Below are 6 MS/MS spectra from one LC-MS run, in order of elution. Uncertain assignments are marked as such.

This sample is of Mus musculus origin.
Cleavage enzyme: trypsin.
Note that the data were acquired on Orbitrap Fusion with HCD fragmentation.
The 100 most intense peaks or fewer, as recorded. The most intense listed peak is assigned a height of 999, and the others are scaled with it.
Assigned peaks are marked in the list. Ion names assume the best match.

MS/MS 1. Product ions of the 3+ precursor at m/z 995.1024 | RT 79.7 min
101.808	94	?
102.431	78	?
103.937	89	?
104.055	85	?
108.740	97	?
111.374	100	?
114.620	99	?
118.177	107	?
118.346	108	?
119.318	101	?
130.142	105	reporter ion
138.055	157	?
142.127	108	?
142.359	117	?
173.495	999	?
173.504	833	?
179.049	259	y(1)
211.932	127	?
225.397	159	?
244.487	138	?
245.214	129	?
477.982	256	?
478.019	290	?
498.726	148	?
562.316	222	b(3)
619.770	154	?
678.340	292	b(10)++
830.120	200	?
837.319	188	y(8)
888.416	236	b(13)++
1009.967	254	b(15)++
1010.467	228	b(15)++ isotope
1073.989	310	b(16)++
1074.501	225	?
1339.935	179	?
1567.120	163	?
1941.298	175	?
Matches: {"(tmtpro)-AADAHVDAHYYEQNEQPTGTC(cam)AAC(cam)": 0.90}
Source protein: Adenosine kinase (Adk, P55264) | Order not shown by the fragments: A1-D3, A4-Y10, Y11-Q13, N14-E15, P17-A23

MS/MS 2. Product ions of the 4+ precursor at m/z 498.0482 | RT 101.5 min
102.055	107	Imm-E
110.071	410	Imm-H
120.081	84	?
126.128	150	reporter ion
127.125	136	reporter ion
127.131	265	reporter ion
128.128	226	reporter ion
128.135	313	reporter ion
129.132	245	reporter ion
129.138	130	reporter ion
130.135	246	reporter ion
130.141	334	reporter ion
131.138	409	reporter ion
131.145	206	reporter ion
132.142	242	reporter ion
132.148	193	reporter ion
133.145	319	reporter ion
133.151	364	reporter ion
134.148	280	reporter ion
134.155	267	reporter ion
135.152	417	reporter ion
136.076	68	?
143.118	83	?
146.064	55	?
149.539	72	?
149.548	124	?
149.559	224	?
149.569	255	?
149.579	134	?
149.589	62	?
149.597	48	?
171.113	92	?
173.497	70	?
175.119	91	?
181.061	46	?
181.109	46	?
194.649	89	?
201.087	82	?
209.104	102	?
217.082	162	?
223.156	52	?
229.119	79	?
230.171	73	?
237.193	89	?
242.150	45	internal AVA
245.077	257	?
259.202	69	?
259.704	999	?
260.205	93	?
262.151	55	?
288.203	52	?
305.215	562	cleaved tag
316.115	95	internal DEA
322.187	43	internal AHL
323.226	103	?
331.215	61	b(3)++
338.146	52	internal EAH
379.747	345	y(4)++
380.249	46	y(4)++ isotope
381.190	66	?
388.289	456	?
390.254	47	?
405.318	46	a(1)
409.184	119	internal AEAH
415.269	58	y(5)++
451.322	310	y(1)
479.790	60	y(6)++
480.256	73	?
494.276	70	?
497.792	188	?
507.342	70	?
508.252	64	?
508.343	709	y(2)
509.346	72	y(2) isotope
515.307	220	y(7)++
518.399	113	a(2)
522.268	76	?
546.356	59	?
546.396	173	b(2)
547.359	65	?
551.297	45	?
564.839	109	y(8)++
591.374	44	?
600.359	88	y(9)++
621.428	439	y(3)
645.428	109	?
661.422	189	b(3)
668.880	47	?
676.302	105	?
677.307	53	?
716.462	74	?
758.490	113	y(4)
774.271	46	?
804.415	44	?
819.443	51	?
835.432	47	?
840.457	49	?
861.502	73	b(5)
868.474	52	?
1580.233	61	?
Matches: {"K(tmtpro)LDEAVAEAHLGK(tmtpro)": 0.99}
Order not shown by the fragments: K1-L2

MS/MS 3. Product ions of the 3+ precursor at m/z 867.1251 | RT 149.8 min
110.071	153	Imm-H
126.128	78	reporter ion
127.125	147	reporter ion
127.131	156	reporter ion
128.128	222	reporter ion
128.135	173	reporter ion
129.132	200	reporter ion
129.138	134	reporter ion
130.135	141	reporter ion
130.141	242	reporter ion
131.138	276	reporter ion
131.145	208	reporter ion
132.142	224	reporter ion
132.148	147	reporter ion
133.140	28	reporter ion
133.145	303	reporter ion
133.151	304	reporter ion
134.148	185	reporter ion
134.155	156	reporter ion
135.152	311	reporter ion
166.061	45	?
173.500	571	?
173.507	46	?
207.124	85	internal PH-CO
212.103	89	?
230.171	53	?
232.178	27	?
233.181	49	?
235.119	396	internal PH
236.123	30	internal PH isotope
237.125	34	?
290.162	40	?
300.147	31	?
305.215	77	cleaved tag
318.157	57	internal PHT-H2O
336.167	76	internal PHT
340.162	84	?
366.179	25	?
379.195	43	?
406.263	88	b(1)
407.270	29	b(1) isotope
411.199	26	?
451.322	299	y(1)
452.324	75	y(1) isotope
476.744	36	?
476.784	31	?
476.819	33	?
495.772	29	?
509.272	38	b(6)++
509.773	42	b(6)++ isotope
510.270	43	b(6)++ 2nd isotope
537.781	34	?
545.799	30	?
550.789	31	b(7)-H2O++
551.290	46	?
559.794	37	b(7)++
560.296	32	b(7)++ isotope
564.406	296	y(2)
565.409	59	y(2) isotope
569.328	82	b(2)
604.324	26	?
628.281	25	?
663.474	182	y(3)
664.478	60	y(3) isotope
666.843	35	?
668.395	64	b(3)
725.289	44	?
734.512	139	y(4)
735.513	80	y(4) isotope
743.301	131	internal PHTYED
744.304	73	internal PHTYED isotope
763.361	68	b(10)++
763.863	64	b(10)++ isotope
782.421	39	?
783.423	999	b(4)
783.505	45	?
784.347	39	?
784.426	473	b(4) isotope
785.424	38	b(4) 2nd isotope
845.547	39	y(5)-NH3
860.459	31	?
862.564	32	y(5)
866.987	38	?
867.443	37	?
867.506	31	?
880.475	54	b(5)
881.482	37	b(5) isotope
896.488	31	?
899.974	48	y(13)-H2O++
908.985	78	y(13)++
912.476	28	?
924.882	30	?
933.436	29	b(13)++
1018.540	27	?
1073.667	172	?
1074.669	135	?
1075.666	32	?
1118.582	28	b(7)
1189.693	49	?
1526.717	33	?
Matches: {"(tmtpro)-TYVDPHTYEDPN(deam)QAVLK(tmtpro)": 0.50, "(tmtpro)-TYVDPHTYEDPNQAVLK(tmtpro) at M+1": 0.10, "something else": 0.40}

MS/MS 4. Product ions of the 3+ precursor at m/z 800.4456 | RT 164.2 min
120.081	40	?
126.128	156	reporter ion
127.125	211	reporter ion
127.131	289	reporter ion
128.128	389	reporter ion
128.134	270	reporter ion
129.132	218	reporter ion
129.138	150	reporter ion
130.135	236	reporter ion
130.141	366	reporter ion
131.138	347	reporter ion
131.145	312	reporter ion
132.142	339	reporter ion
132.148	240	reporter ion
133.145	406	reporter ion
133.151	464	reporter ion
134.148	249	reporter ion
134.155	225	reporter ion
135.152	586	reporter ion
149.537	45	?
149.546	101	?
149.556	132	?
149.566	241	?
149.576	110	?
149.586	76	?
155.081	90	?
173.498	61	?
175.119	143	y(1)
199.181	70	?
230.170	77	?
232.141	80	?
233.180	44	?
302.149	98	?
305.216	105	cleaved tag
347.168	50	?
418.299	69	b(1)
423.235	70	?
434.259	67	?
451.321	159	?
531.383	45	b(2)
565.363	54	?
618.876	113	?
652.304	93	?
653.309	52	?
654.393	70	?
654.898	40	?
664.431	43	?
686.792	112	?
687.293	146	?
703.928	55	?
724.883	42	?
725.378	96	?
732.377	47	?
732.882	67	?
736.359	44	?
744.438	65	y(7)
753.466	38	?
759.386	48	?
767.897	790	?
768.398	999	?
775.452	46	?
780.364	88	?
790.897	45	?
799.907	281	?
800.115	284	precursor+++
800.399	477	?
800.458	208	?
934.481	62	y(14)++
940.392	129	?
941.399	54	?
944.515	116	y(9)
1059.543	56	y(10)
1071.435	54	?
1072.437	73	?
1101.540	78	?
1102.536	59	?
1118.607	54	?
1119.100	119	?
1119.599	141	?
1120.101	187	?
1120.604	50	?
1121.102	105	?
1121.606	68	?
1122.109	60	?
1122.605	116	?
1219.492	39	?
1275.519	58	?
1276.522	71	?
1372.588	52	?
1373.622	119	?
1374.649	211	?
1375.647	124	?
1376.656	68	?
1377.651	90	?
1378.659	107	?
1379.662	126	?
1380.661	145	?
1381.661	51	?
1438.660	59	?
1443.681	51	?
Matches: {"(tmtpro)-LLTC(cam)K(tmtpro)DDAEAVTALNR at M+1": 0.75, "something else": 0.25}

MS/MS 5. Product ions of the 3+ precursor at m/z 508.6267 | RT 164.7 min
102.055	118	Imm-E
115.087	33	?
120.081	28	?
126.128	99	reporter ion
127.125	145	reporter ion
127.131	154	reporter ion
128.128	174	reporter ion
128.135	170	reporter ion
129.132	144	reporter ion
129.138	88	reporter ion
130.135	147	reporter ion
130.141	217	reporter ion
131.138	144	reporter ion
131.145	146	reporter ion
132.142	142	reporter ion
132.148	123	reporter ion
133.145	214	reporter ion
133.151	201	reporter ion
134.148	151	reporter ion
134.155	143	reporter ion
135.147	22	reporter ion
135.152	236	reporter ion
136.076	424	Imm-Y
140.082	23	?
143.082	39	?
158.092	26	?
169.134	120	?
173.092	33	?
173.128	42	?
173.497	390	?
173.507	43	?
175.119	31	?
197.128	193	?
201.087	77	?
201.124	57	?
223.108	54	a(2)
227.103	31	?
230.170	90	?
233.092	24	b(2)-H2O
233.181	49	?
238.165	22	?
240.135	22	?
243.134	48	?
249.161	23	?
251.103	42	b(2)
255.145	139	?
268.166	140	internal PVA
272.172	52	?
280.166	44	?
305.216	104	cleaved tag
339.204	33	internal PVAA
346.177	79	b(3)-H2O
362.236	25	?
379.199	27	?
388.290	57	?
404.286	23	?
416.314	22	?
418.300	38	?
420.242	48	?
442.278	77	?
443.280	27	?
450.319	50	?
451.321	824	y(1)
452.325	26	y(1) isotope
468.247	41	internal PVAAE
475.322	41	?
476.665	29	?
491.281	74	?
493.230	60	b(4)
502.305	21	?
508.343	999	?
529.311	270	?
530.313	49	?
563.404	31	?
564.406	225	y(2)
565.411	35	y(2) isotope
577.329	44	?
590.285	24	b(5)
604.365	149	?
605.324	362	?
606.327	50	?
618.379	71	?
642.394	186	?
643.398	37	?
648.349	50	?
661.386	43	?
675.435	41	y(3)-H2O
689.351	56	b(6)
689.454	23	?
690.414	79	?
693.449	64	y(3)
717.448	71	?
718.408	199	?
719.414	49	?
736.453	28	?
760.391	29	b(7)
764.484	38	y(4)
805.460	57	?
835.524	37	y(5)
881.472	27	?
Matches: {"YSLEPVAAELK(tmtpro)": 0.99}
Source protein: Phosphoglycerate kinase 1 (Pgk1, P09411) | Order not shown by the fragments: Y1-S2, L3-E4

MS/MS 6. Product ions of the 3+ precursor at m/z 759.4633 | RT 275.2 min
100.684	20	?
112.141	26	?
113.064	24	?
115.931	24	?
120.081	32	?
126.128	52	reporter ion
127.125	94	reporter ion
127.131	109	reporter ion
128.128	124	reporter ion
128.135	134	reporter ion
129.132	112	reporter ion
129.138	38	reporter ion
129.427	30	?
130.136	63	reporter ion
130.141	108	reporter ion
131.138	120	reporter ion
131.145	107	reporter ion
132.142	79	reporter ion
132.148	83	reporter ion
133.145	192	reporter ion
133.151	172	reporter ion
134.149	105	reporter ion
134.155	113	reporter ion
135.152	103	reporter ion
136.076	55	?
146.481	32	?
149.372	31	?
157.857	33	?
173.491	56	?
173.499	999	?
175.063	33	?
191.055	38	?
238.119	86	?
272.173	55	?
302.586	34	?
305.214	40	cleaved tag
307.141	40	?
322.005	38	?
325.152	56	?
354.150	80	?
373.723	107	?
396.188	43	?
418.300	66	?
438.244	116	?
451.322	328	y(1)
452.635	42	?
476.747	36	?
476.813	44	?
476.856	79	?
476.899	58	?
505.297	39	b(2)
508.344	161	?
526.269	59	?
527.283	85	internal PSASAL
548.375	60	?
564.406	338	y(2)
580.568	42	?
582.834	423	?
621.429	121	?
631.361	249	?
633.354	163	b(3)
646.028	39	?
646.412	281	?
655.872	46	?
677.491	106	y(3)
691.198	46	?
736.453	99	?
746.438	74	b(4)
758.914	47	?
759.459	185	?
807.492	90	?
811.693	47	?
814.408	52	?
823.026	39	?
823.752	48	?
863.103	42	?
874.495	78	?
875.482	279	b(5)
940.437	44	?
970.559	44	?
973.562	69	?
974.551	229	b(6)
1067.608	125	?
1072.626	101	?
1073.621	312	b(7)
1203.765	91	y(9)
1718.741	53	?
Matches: {"(tmtpro)-Q(deam)AQIEVVPSASALIIK(tmtpro)": 0.95}
Source protein: Large ribosomal subunit protein uL11 (Rpl12, P35979) | Order not shown by the fragments: Q1-A2, P8-L13